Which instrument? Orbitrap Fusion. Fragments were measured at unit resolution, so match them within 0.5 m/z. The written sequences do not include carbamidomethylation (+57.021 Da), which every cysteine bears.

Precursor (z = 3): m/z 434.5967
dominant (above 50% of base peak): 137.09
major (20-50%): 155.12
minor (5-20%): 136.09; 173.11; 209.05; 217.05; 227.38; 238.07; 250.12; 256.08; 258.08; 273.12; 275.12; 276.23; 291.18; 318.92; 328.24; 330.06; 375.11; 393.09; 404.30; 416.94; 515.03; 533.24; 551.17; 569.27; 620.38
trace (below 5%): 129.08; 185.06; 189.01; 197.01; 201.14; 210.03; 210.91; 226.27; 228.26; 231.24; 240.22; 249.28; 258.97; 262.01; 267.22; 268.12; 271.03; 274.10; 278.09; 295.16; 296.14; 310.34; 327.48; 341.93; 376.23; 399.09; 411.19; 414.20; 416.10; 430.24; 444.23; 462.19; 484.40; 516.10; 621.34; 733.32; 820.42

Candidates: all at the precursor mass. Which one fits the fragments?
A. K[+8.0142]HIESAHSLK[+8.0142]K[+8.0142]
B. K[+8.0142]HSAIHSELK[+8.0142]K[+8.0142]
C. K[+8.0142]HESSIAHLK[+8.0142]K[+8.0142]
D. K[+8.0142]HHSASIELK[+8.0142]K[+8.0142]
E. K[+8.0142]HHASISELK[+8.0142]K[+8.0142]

Choose E, K[+8.0142]HHASISELK[+8.0142]K[+8.0142]. b and y ion matches: 7 for A, 12 for B, 6 for C, 12 for D and 14 for E.

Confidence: 0.99
Fragment assignments: {"155.12": "y1", "291.18": "y2", "404.30": "y3", "533.24": "y4", "620.38": "y5", "820.42": "y7", "411.19": "b3", "569.27": "b5", "137.09": "y1-H2O", "621.34": "y5 iso1"}